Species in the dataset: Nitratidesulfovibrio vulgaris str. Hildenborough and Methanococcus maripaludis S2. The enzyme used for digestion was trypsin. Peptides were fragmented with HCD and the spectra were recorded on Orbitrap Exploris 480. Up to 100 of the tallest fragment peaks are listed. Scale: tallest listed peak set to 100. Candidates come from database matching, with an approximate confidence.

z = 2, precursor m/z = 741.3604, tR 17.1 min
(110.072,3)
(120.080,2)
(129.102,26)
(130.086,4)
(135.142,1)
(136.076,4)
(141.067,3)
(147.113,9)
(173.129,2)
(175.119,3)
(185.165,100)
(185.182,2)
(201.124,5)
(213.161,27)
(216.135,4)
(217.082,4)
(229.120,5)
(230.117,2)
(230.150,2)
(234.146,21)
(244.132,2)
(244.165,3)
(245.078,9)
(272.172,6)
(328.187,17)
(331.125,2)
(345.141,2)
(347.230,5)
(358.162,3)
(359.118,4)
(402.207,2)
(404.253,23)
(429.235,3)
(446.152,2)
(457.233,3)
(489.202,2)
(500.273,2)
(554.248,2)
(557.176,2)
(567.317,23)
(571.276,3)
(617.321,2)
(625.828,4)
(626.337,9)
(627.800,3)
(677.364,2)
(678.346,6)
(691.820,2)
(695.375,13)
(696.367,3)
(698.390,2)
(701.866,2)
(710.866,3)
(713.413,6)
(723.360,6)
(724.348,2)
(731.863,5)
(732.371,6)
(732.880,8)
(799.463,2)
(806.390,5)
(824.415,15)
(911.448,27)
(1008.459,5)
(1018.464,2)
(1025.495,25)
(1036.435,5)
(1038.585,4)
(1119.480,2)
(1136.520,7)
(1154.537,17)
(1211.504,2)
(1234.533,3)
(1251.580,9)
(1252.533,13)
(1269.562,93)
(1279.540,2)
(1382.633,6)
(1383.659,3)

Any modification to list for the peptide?
None to report.

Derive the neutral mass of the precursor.
Result 1480.706 Da; calc: (m/z − 1.00728) × 2.

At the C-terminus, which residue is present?
It is lysine (K).

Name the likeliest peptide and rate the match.
VIDENSEQYGISK
Estimated confidence: firm, 99%

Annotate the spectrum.
- y1, 147.113
- y2, 234.146
- y3, 347.230
- y4, 404.253
- y5, 567.317
- y6, 695.375
- y7, 824.415
- y8, 911.448
- y9, 1025.495
- y10, 1154.537
- y11, 1269.562
- b2, 213.161
- b3, 328.187
- b4, 457.233
- b5, 571.276
- y1-H2O, 129.102
- y1-NH3, 130.086
- y2-H2O, 216.135
- y6-H2O, 677.364
- y6-NH3, 678.346
- y9-NH3, 1008.459
- y10-H2O, 1136.520
- y11-NH3, 1252.533
- b5-NH3, 554.248
- a2, 185.165
- a4, 429.235
- internal-IS-CO, 173.129
- internal-IS, 201.124
- internal-SE, 217.082
- internal-ID, 229.120
- internal-DE, 245.078
- internal-ENS, 331.125
- internal-SEQ, 345.141
- internal-IDE, 358.162
- internal-DENS, 446.152
- immonium Y, 136.076

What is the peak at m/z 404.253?
m/z 404.253 corresponds to y4, i.e. the last 4 residues (GISK), charge 1+.

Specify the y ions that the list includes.
y1, y2, y3, y4, y5, y6, y7, y8, y9, y10 and y11.

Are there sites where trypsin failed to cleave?
No.

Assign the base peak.
m/z 185.165 represents a2, namely the first 2 residues (VI), charge 1+, minus CO.